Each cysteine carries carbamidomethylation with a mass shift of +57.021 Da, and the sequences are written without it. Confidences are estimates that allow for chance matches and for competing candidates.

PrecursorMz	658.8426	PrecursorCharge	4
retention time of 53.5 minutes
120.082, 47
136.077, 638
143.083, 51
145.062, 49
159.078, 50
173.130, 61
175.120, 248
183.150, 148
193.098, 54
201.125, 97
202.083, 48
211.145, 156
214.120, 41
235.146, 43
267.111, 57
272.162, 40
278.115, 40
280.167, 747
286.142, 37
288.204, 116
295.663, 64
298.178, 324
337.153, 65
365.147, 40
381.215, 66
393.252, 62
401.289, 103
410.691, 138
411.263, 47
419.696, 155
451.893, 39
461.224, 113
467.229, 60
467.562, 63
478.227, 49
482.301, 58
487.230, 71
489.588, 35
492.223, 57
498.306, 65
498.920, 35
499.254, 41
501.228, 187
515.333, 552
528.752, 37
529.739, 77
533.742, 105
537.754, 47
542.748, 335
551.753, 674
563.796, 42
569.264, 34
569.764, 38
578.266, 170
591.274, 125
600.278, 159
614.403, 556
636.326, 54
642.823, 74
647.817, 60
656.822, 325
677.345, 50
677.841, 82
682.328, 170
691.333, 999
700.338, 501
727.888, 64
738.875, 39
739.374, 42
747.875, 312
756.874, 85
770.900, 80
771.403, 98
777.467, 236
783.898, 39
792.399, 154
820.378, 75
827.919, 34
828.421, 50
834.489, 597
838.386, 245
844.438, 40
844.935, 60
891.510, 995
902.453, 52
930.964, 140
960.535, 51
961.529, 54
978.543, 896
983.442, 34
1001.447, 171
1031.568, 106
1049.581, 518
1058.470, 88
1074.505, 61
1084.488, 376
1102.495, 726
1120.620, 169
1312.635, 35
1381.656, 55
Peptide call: EHRNVSDYTPLSLAASGGYVNIIR
Probability: 0.99
Chemical formula: C115H182N34O37; Monoisotopic mass: 2631.3405 Da; Precursor mass error: +0.3 ppm; Explained intensity: 85%; Bond coverage: 19 of 23; From protein: Ankyrin repeat domain-containing protein 17 isoform X1 (LOC113496677, A0A7E5VUF2); Location: 1352-1375; Organism: Trichoplusia ni; Measured neutral mass: 2631.341 Da; Order not fixed by the main ion series: E1-H2, R3-V5, S6-D7
Peaks accounted for: 136.08 (imm(Y)), 143.08 (internal AA), 145.06 (internal SG), 159.08 (internal AS), 173.13 (internal LS-CO), 175.12 (y1), 183.15 (internal PL-CO), 201.13 (internal LS), 202.08 (internal SGG), 211.15 (internal PL), 214.12 (internal NV), 267.11 (b2), 272.16 (internal SLA), 278.12 (internal GGY), 280.17 (internal PLS-H2O), 288.20 (y2), 298.18 (internal PLS), 365.15 (internal SGGY), 401.29 (y3), 410.69 (b7-H2O^2), 411.26 (internal PLSL), 419.70 (b7^2), 467.23 (b12^3), 467.56 (b12^3 13C), 482.30 (internal PLSLA), 492.22 (b8-H2O^2), 498.31 (y4-NH3), 501.23 (b8^2), 515.33 (y4), 542.75 (b9-H2O^2), 551.75 (b9^2), 591.27 (b10-H2O^2), 600.28 (b10^2), 614.40 (y5), 636.33 (b5), 647.82 (b11-H2O^2), 656.82 (b11^2), 691.33 (b12-H2O^2), 700.34 (b12^2), 747.88 (b13-H2O^2), 756.87 (b13^2), 777.47 (y6), 792.40 (b14^2), 820.38 (b7-H2O), 827.92 (b15^2), 828.42 (b15^2 13C), 834.49 (y7), 838.39 (b7), 891.51 (y8), 960.54 (y9-H2O), 978.54 (y9), 983.44 (b8-H2O), 1001.45 (b8), 1031.57 (y10-H2O), 1049.58 (y10), 1074.51 (a9), 1084.49 (b9-H2O), 1102.50 (b9), 1120.62 (y11), 1312.64 (b11), 1381.66 (b12-H2O)

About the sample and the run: Species: Trichoplusia ni. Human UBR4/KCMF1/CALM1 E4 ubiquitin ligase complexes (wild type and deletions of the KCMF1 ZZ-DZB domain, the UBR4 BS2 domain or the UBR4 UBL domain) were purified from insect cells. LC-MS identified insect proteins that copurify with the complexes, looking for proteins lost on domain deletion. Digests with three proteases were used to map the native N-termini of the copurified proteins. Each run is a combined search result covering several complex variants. Recorded for this sample: strain: High Five cells; material: purified recombinant human UBR4/KCMF1/CALM1 complex with copurified insect proteins; extract: HisTrap affinity and size-exclusion purification. Protein digestion was performed with trypsin. Acquisition details: instrument Orbitrap Exploris 480, fragmentation HCD.